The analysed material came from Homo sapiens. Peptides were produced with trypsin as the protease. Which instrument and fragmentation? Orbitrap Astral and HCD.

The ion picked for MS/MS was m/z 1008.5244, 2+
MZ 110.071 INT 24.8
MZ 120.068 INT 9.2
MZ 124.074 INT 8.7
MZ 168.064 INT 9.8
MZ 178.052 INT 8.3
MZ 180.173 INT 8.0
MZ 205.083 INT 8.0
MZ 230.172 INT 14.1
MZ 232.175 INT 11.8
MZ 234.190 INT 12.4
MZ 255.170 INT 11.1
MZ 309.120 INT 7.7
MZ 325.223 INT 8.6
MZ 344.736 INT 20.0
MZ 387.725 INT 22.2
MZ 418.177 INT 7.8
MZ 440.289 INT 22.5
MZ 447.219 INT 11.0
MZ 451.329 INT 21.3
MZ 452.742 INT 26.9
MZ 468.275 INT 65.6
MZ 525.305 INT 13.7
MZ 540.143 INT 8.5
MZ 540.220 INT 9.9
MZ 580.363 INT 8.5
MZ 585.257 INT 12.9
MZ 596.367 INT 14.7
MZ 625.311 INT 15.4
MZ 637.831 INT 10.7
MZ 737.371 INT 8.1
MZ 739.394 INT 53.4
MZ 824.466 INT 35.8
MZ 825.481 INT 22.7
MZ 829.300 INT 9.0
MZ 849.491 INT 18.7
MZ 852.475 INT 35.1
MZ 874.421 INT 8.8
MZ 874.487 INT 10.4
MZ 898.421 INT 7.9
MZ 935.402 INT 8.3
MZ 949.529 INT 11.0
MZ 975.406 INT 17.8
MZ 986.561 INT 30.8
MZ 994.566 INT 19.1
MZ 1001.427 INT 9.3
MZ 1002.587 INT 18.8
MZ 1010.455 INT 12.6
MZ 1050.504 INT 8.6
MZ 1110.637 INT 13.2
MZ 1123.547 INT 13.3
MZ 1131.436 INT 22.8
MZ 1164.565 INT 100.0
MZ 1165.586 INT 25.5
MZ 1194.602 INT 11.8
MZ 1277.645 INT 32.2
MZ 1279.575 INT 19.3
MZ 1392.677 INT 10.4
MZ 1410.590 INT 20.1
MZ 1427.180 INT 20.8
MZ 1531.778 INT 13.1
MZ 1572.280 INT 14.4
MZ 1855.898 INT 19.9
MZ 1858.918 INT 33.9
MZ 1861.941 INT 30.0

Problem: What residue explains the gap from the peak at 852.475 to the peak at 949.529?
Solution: The two peaks differ by 97.054; this matches proline (P), residue mass 97.053.

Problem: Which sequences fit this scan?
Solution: (+304.21)-YGVDIPEDENEK(+304.21), firm

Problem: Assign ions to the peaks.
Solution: a1+ 440.289, b1+ 468.275, b2+ 525.305, y2+ 580.363, a3+ 596.367, y10-H2O++ 737.371, b4+ 739.394, b5+ 852.475, b6+ 949.529, y6-NH3+ 1050.504, y7+ 1164.565, y8+ 1277.645, y9+ 1392.677